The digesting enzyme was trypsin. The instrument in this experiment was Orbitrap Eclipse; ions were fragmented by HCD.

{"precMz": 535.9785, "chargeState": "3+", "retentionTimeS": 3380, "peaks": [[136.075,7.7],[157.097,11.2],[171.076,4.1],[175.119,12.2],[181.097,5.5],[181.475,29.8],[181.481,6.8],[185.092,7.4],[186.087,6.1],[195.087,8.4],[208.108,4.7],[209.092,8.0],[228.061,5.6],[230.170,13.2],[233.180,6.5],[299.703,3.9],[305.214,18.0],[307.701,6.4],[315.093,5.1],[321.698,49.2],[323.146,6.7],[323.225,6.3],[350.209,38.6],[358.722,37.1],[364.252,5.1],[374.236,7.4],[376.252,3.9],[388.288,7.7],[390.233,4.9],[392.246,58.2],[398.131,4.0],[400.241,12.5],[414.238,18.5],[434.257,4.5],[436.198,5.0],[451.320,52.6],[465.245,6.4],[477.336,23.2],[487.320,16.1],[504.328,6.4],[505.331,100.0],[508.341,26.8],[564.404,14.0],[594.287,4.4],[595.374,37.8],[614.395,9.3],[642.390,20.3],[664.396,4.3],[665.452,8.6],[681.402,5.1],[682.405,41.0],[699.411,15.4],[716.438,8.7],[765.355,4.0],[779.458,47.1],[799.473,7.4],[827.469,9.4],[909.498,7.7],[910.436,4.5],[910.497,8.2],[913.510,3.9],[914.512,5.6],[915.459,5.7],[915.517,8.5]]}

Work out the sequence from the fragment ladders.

The 3+ precursor at m/z 535.9785 corresponds to a neutral mass of 1604.914 Da.

y-ion ladder, read starting at the C-terminus, from H2O plus a proton (19.018):
y1 451.320: +432.302 = K(+304.21)
y2 508.341: +57.021 = G
y3 595.374: +87.033 = S
y4 682.405: +87.031 = S
y5 779.458: +97.053 = P
Intact peptide (MH+) less the final y ion: 826.46 = an unread stretch

From the N-terminus, the b series, with one proton (1.007) as its origin:
b1 392.246: +391.239 = S with the terminal +304.21
b2 505.331: +113.085 = L/I
b3 642.390: +137.059 = H
b4 699.411: +57.021 = G
b5 827.469: +128.058 = Q

It matches [+304.2071]-SIHGQPSSGK[+304.2071], which is 1604.913 Da by calculation. The mass differences alone cannot distinguish L from I.

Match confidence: very strong, 99%
Ions assigned:
451.320,y1
508.341,y2
595.374,y3
682.405,y4
779.458,y5
390.233,y5^2
392.246,b1
505.331,b2
642.390,b3
321.698,b3^2
699.411,b4
350.209,b4^2
827.469,b5
414.238,b5^2
664.396,y4-H2O
487.320,b2-H2O
681.402,b4-H2O
364.252,a1
477.336,a2
614.395,a3
799.473,a5
157.097,int PS-CO
185.092,int PS
186.087,int GQ
195.087,int HG
323.146,int HGQ
305.214,tag ion